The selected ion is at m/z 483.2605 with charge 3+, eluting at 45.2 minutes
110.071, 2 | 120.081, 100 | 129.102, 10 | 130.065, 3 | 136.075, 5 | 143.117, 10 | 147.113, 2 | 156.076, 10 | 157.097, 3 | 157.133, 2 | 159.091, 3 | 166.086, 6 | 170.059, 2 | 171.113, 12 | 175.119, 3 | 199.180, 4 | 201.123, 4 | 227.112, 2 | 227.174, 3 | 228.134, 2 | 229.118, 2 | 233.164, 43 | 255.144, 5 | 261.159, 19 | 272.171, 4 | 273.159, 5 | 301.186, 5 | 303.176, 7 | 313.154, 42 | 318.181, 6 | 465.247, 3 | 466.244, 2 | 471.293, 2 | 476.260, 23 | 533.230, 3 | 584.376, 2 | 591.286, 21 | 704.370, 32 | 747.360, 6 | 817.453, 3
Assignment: GVAINFVTLDDQR
Assignment confidence: 90%
Close rivals: none close
Mods: none | Molecular formula: C63H102N18O21 | Calculated monoisotopic mass: 1446.7467 Da | Precursor mass error: +9.0 ppm | Matched intensity: 32% | Bond coverage: 6 of 12 | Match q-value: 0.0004 | Neutral mass: 1446.760 Da
What each peak is:
- 175.12: y1
- 303.18: y2
- 533.23: y4
- 747.36: y6
- 157.10: b2
- 228.13: b3
- 129.10: a2
- 120.08: imm F

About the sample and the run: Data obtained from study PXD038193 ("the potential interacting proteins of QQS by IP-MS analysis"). Sampled organism(s): Arabidopsis thaliana. Proteins were cut into peptides with trypsin. Setup: LTQ, HCD.